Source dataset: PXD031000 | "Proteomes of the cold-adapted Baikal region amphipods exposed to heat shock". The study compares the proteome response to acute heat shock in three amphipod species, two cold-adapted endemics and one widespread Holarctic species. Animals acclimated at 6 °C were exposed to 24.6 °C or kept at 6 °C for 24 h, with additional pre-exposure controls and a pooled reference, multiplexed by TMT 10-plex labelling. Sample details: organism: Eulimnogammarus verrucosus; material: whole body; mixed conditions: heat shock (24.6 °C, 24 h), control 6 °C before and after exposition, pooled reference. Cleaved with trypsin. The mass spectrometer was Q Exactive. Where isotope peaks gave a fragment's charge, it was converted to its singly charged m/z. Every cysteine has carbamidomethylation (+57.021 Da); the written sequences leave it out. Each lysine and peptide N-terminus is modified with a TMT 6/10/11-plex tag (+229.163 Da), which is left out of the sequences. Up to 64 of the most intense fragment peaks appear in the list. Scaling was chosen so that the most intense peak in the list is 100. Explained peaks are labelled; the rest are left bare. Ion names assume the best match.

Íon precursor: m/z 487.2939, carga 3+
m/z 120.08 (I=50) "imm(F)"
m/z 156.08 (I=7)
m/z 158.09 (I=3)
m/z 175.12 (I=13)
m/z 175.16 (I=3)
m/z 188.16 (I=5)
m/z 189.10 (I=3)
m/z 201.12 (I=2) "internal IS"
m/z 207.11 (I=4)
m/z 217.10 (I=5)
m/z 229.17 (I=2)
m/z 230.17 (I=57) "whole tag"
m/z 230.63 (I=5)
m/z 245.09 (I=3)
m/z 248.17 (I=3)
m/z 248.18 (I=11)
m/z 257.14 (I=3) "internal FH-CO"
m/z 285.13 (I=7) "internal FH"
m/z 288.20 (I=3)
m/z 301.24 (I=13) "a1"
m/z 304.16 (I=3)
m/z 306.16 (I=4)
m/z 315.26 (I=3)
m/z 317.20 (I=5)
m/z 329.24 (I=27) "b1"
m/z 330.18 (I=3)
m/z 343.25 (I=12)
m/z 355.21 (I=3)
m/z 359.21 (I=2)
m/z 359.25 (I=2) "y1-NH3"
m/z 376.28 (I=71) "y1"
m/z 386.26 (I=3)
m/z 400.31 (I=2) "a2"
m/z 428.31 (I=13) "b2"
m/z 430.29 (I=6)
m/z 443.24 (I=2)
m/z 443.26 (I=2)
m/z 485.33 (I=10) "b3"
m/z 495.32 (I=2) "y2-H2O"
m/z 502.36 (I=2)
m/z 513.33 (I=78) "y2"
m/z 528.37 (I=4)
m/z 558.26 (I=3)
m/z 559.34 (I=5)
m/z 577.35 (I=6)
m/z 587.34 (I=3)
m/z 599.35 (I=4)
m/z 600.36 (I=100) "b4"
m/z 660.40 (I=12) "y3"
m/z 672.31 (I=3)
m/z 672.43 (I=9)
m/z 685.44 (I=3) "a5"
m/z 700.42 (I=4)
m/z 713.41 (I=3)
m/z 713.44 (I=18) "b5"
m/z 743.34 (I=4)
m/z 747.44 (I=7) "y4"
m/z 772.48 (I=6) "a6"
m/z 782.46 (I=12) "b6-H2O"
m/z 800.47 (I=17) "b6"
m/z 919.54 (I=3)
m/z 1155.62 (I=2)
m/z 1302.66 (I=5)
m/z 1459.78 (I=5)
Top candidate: VVGDISFHK
Est. probability: 0.99
Formula: C62[13C]8H112N14[15N]2O17
Monoisotopic mass: 1458.8600 Da
Error: -0.1 ppm
Intensity explained: 74%
Bond coverage: 8 of 8
Neutral mass: 1458.860 Da